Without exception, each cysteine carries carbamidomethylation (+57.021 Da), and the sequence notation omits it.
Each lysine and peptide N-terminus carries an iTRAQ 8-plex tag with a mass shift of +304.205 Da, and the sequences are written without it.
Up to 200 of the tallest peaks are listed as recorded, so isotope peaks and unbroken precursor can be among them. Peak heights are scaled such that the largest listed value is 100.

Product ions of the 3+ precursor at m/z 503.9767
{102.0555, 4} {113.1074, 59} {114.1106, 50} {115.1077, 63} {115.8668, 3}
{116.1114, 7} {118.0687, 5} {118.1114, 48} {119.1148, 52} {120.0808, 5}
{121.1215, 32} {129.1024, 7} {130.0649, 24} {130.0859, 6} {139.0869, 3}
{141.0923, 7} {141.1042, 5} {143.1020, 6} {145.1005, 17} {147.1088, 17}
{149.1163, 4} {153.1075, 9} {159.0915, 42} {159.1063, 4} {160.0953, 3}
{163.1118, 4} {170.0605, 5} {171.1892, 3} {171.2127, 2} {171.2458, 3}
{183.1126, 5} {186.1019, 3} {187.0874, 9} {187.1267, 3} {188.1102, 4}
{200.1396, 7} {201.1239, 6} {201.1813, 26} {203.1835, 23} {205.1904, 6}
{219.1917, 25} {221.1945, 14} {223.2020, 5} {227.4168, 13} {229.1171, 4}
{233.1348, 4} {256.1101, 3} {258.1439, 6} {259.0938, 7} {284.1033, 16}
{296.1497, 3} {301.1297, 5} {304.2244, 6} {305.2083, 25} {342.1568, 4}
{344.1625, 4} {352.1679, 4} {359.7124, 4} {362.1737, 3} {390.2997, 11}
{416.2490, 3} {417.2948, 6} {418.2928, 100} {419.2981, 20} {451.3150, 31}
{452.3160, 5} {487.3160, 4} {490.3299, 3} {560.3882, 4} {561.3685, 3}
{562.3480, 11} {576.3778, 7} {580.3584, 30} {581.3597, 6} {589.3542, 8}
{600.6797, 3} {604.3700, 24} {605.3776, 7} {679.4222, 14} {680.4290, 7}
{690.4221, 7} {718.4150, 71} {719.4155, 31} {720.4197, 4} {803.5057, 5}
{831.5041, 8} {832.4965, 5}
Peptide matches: {"LWNIVEK": "99%"}
Modified residues: only the fixed ones
Chemical formula: C57[13C]14H116N16[15N]2O17
Monoisotopic mass: 1508.9176 Da
Bond coverage: 6 of 6
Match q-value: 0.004
Observed mass: 1508.908 Da
Peak labels:
102.0555 → E immonium
113.1074 → reporter
114.1106 → reporter
115.1077 → reporter
116.1114 → reporter
118.1114 → reporter
119.1148 → reporter
121.1215 → reporter
159.0915 → W immonium
160.0953 → W immonium M+1
201.1239 → internal VE-CO
229.1171 → internal VE
301.1297 → internal WN
305.2083 → tag ion
390.2997 → a1
418.2928 → b1
419.2981 → b1 M+1
451.3150 → y1
452.3160 → y1 M+1
562.3480 → y2-H2O
576.3778 → a2
580.3584 → y2
581.3597 → y2 M+1
604.3700 → b2
605.3776 → b2 M+1
679.4222 → y3
680.4290 → y3 M+1
690.4221 → a3
718.4150 → b3
719.4155 → b3 M+1
720.4197 → b3 M+2
803.5057 → a4
831.5041 → b4

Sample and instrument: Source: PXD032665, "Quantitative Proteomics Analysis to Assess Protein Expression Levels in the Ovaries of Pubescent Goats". Source organism: Capra hircus. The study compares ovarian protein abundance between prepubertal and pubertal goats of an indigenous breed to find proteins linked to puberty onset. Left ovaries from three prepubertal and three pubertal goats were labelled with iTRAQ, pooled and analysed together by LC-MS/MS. Conditions of this sample: strain: Anhui white goat; material: ovary; itraq mix: prepubertal and pubertal ovaries. Digestion: trypsin. Recorded on Q Exactive HF.